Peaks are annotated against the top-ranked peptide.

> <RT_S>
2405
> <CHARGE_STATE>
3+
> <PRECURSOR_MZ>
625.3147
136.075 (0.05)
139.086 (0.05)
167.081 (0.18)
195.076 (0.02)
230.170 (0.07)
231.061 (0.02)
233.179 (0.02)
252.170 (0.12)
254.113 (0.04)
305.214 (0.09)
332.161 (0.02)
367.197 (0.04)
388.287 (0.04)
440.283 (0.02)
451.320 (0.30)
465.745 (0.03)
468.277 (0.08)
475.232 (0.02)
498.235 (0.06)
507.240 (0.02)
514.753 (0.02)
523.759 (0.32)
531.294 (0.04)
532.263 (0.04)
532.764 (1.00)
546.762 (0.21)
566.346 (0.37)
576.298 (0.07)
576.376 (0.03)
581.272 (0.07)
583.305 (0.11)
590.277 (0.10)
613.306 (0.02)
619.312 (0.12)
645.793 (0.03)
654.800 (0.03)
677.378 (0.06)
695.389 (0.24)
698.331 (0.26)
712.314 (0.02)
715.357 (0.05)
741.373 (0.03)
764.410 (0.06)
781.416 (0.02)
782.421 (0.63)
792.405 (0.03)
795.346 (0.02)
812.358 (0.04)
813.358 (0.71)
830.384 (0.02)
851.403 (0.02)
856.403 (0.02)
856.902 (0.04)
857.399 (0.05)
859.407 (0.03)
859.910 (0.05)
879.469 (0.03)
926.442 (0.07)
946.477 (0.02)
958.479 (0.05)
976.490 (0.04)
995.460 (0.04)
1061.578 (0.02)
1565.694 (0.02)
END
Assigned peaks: {"136.075": "imm Y", "139.086": "internal-S[-18.0106]P-CO", "167.081": "internal-S[-18.0106]P", "231.061": "internal-DD", "254.113": "internal-S[-18.0106]PS", "305.214": "whole tag", "367.197": "internal-IS[-18.0106]PS", "440.283": "a1", "451.320": "y1", "465.745": "y6-H2O++", "468.277": "b1", "531.294": "y7++", "566.346": "y2", "583.305": "b2", "619.312": "precursor-H2O+++", "677.378": "y3-H2O", "695.389": "y3", "698.331": "b3", "764.410": "y4-H2O", "782.421": "y4", "795.346": "b4-H2O", "813.358": "b4", "879.469": "y5", "926.442": "b5", "995.460": "b6", "1061.578": "y7"}
What it could be:
1. [+304.2071]-YDDDIS[-18.0106]PSEDK[+304.2071] - probable
Mods: a TMTpro tag on the N-terminus, dehydration on S6 and a TMTpro tag on K11
Elemental formula: C69[13C]14H126N14[15N]4O30
Calculated mass: 1872.9238 Da
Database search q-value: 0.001
Protein match: Kinesin light chain 1 (KLC1, Q07866)
Protein positions: 157-167
Species: Homo sapiens
Precursor neutral mass: 1872.922 Da

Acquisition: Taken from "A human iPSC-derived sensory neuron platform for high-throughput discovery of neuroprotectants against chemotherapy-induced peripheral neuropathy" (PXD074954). In terms of species, the sample is from Homo sapiens. Experimental condition: run type: fraction series; extract: Fe-NTA phosphopeptide enrichment; fraction: 7. Digestion of the proteins employed trypsin. Run on Orbitrap Ascend, fragmented with HCD.